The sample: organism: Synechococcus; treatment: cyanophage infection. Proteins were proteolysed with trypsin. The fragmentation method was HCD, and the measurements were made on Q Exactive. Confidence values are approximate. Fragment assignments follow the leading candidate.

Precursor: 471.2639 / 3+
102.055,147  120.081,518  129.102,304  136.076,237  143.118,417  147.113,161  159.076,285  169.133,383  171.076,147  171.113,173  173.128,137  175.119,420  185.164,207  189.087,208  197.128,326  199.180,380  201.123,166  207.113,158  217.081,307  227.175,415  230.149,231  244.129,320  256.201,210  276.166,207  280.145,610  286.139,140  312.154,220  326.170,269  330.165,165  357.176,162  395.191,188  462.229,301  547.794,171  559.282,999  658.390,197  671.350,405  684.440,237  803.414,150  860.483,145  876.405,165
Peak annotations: 102.055 immonium E | 175.119 y1 | 199.180 a2 | 227.175 b2 | 276.166 y2 | 280.145 y5^2+ | 286.139 int. STP | 326.170 int. PVE | 462.229 y4 | 559.282 y5 | 876.405 y8
Suggested sequence: LLIPVESTPGETR (very strong)
Modifications: none
Molecular formula: C62H106N16O21
Theoretical neutral mass: 1410.7718 Da
Precursor mass error: -1.4 ppm
Intensity explained: 37%
Bond coverage: 6 of 12
Observed mass: 1410.770 Da
Stretches of unproven order: I3-V5, E6-T8, G10-E11